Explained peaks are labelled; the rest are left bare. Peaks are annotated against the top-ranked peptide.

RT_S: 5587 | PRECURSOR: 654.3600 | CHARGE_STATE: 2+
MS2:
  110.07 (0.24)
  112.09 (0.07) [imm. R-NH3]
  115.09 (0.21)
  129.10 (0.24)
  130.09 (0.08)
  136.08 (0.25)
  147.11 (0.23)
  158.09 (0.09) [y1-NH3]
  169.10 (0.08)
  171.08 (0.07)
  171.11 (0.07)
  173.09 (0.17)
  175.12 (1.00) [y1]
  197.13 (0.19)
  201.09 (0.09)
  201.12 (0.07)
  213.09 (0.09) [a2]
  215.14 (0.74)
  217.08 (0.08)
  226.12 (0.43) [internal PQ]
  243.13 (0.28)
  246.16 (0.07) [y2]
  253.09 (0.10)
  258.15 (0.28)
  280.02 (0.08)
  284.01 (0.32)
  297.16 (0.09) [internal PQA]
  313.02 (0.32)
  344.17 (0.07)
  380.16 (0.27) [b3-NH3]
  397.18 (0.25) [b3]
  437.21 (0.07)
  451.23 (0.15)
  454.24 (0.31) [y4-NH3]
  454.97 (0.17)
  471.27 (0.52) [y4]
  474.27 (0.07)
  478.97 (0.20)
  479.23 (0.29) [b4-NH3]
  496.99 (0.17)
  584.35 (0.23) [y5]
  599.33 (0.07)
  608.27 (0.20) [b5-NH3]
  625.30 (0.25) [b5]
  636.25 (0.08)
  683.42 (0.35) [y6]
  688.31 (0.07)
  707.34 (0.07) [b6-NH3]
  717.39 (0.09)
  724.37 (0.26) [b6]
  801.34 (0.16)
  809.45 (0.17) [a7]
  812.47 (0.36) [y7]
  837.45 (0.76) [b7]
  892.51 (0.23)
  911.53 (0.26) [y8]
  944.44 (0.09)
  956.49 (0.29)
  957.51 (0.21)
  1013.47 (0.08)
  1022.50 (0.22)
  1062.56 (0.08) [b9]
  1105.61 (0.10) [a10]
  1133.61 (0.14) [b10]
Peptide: [Gln->pyro-Glu]-QERVEVLPQAR (prob. 99%)
Mass error: +4.7 ppm

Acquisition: Organism of origin: Homo sapiens. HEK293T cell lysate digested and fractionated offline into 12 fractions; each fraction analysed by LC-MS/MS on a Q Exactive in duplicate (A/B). Proteolytic enzyme: trypsin. Ions fragmented via HCD.